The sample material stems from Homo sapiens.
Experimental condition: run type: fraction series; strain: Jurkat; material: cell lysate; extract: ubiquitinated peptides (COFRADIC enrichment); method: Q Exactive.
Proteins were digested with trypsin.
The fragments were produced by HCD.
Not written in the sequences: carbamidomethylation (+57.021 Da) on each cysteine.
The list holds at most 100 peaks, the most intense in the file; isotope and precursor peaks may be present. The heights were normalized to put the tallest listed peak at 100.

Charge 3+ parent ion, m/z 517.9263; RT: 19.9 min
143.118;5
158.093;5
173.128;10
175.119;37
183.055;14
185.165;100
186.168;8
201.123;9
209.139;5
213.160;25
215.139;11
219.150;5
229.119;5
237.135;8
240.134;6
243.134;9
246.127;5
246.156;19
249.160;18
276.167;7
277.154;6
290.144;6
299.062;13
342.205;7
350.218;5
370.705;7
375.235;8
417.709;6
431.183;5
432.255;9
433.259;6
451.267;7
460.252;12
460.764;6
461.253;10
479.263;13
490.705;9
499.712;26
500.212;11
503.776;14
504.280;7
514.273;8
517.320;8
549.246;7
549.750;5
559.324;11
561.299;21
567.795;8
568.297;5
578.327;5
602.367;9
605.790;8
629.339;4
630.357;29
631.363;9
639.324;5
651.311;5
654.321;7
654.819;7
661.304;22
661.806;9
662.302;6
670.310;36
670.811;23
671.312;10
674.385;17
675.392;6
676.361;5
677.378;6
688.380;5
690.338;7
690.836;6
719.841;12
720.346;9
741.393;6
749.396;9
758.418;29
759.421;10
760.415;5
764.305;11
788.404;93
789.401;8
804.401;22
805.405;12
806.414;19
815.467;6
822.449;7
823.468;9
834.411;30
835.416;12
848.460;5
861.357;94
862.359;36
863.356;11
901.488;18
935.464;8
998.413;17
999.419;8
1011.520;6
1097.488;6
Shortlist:
  LVEIVHPSQ[Deamidated]EEDR, almost certain
Modified residues: deamidation on Q9
Theoretical neutral mass: 1550.7577 Da
Precursor mass error: -0.4 ppm
Backbone bonds with an ion: 9 of 12
Measured neutral mass: 1550.757 Da
Order not shown by the fragments: S8-E11
Identified fragments: 175.119 -> y1, 290.144 -> y2, 764.305 -> y6, 861.357 -> y7, 431.183 -> y7^2+, 998.413 -> y8, 499.712 -> y8^2+, 1097.488 -> y9, 549.246 -> y9^2+, 605.790 -> y10^2+, 670.310 -> y11^2+, 719.841 -> y12^2+, 213.160 -> b2, 342.205 -> b3, 158.093 -> y1-NH3, 490.705 -> y8-H2O^2+, 661.304 -> y11-H2O^2+, 185.165 -> a2, 350.218 -> int IVH, 479.263 -> int EIVH, 186.168 -> a2 isotope, 500.212 -> y8^2+ isotope, 549.750 -> y9^2+ isotope, 661.806 -> y11-H2O^2+ isotope, 662.302 -> y11-H2O^2+ 2nd isotope, 670.811 -> y11^2+ isotope, 671.312 -> y11^2+ 2nd isotope, 720.346 -> y12^2+ isotope, 862.359 -> y7 isotope, 863.356 -> y7 2nd isotope, 999.419 -> y8 isotope